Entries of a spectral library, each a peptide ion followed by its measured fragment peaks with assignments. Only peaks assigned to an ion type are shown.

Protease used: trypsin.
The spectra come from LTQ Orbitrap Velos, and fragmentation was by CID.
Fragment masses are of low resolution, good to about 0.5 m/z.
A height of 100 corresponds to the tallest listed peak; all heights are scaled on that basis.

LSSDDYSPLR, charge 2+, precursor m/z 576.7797
201.07 12 b2
385.26 43 y3
403.32 10 b4
467.86 64 y8-H2O++
472.29 68 y4
473.33 10 y4 isotope
476.83 20 y8++
500.22 9 b5-H2O
518.17 28 b5
520.39 14 y9++
567.92 72 prec-H2O++
635.41 48 y5
636.38 12 y5 isotope
663.32 25 b6-H2O
664.44 7 b6-H2O isotope
681.25 18 b6
682.34 9 b6 isotope
732.41 7 y6-H2O
750.39 43 y6
751.58 10 y6 isotope
768.25 12 b7
865.47 23 y7
866.45 8 y7 isotope
952.52 100 y8
953.52 26 y8 isotope
1039.53 21 y9
1040.56 9 y9 isotope
Confidence in the match: firm

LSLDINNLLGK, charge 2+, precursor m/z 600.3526
201.10 13 b2
204.16 17 y2
296.14 14 b3-H2O
317.22 16 y3
411.21 9 b4-H2O
429.25 26 b4
500.41 100 y9++
514.43 8 a5
524.32 12 b5-H2O
542.35 20 b5
543.78 23 y10++
544.47 14 y5
591.52 66 prec-H2O++
656.53 6 b6
658.43 80 y6
659.44 17 y6 isotope
752.47 7 b7-H2O
770.35 7 b7
771.54 54 y7
772.54 19 y7 isotope
865.55 16 b8-H2O
868.58 16 y8-H2O
869.65 6 y8-H2O isotope
883.57 11 b8
884.58 4 b8 isotope
886.51 94 y8
887.53 31 y8 isotope
978.59 18 b9-H2O
996.55 24 b9
997.61 11 b9 isotope
999.59 65 y9
1000.66 26 y9 isotope
1086.62 18 y10
1087.75 7 y10 isotope
Confidence in the match: firm

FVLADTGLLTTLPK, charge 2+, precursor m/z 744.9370
219.10 11 a2
244.11 25 y2
247.03 14 b2
357.25 13 y3
360.22 24 b3
431.30 18 b4
458.33 22 y4
546.28 16 b5
559.37 59 y5
560.38 8 y5 isotope
621.96 86 y12++
629.40 6 b6-H2O
647.35 25 b6
671.66 8 y13++
672.49 49 y6
704.43 12 b7
735.77 31 prec-H2O++
785.50 16 y7
799.43 12 b8-H2O
817.42 28 b8
818.53 8 b8 isotope
842.56 67 y8
843.59 14 y8 isotope
912.59 12 b9-H2O
930.60 50 b9
931.57 15 b9 isotope
943.66 49 y9
944.62 9 y9 isotope
1013.69 8 b10-H2O
1031.62 18 b10
1032.64 7 b10 isotope
1058.67 100 y10
1059.67 26 y10 isotope
1114.55 15 b11-H2O
1115.56 6 b11-H2O isotope
1129.71 86 y11
1130.81 21 y11 isotope
1132.81 14 b11
1133.81 7 b11 isotope
1227.71 45 b12-H2O
1228.74 15 b12-H2O isotope
1242.77 85 y12
1243.79 26 y12 isotope
1245.77 31 b12
1246.81 16 b12 isotope
Confidence in the match: firm

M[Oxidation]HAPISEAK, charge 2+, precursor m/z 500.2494
218.20 22 y2
285.10 41 b2
338.17 3 b3-H2O
356.13 44 b3
357.23 7 b3 isotope
426.96 16 y8++
434.43 9 y4
435.50 3 y4 isotope
491.08 99 prec-H2O++
566.35 6 b5
644.45 100 y6
645.43 31 y6 isotope
697.51 4 y7-H2O
715.49 95 y7
716.47 33 y7 isotope
764.42 3 b7-H2O
782.45 35 b7
783.49 9 b7 isotope
852.66 7 y8
853.51 15 b8
854.51 5 b8 isotope
Confidence in the match: firm

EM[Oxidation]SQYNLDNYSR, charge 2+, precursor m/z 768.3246
259.03 9 b2-H2O
262.12 15 y2
346.17 6 b3-H2O
425.22 18 y3
474.17 25 b4-H2O
522.32 5 y4-NH3
539.33 64 y4
540.30 12 y4 isotope
586.97 5 y9++
630.56 18 y10++
654.33 100 y5
749.49 8 y6-H2O
864.38 87 b7-H2O
865.41 31 b7-H2O isotope
881.49 92 y7
979.40 5 b8-H2O
997.36 5 b8
1026.62 4 y8-H2O
1027.59 13 y8-NH3
1028.56 5 y8-NH3 isotope
1044.57 74 y8
1045.58 27 y8 isotope
1172.70 6 y9
1256.56 22 b10-H2O
1259.66 29 y10
1260.65 9 y10 isotope
1274.58 5 b10
Confidence in the match: firm

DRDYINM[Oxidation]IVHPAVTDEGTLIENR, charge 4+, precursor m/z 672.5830
289.13 10 y2
418.21 54 y3
419.20 9 y3 isotope
531.29 100 y4
532.40 21 y4 isotope
637.46 18 b10++
644.27 28 y5
659.54 28 y12++
682.27 20 b18+++
719.99 57 b19+++
721.57 12 b12++
745.53 10 y6
757.58 94 b20+++
770.81 23 b13++
784.45 17 y7-H2O
821.61 31 b14++
879.19 71 b15++
943.73 42 b16++
972.27 43 b17++
1022.69 72 b18++
1079.25 44 b19++
Confidence in the match: firm